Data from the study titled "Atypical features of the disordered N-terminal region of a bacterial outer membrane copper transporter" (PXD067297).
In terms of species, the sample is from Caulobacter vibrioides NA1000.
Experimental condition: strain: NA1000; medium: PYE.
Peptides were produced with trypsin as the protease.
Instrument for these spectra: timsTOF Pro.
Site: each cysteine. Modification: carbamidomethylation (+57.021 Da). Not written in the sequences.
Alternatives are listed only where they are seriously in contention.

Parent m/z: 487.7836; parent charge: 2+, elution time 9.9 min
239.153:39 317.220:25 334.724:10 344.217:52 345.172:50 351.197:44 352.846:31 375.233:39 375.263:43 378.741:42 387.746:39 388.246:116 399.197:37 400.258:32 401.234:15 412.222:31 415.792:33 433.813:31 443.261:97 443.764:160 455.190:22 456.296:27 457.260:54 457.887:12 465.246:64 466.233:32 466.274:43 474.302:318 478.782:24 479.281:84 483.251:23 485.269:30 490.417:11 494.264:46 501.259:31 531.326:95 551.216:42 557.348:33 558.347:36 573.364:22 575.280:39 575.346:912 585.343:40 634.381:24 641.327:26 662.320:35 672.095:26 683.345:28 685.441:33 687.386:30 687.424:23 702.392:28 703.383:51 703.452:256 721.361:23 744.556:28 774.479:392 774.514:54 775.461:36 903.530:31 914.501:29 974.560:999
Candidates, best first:
- AEAKTVTVR | 99%
PTMs: none
Elemental formula: C41H75N13O14
Theoretical neutral mass: 973.5556 Da
Intensity explained: 67%
Source protein: Large ribosomal subunit protein uL30 (rpmD, B8H4F2)
Protein's organism: Caulobacter vibrioides
Fragment assignments: b7++ 351.197, y3 375.233, y7-H2O++ 378.741, y7++ 387.746, internal-AKTV 400.258, y8-H2O++ 443.261, y4-H2O 456.296, y4 474.302, parent-H2O++ 478.782, parent-NH3++ 479.281, b5-H2O 483.251, b5 501.259, y5-H2O 557.348, y5 575.346, y6-H2O 685.441, y6 703.452, y7 774.479, y8 903.530, parent 974.560